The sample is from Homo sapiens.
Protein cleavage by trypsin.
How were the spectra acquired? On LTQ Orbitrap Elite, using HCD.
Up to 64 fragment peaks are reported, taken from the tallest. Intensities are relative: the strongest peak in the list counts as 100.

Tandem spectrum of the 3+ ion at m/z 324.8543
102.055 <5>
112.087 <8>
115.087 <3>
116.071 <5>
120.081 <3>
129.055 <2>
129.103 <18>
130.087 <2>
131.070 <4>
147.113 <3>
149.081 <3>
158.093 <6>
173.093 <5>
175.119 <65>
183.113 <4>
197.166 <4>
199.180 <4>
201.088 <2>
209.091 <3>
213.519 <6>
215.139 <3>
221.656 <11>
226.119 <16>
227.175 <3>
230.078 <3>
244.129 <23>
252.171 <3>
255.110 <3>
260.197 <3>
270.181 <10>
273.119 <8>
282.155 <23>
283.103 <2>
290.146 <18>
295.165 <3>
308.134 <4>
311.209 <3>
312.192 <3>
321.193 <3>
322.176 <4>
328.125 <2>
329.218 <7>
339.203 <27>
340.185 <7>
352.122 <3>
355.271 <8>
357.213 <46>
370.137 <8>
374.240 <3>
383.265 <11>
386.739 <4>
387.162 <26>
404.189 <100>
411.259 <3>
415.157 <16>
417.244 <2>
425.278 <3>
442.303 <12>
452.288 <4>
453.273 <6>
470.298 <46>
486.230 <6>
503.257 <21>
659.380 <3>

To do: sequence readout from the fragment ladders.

Precursor m/z = 324.8543, charge = 3+, neutral mass = 971.541 Da.

We read the y series from the C-terminus, starting from water plus a proton (19.018):
y1 175.119: +156.101 = R
y2 290.146: +115.027 = D
y3 404.189: +114.043 = N
y4 503.257: +99.068 = V
The whole peptide (MH+) lies 469.29 above the last y ion, matching unidentified residues

b ions in order from the N-terminus, measured from a proton (1.007):
b2 244.129: +243.122 = a gap consistent with D + K, or R + S
b3 357.213: +113.084 = L/I
b4 470.298: +113.085 = L/I

That gives (243.122 Da)LLVNDR; these steps do not settle the rest. L is written for L/I.

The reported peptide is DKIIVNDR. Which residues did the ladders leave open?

243.122: DK, 243.122 by calculation
Calculated mass 971.540 Da; observed 971.541 Da.

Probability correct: 99%
Assignments:
175.119	y1
290.146	y2
404.189	y3
503.257	y4
244.129	b2
357.213	b3
470.298	b4
158.093	y1-17
273.119	y2-17
387.162	y3-17
486.230	y4-17
226.119	b2-18
339.203	b3-18
340.185	b3-17
452.288	b4-18
453.273	b4-17
329.218	a3
442.303	a4
199.180	int. II-28
227.175	int. II
230.078	int. ND
355.271	int. KII
112.087	imm R-17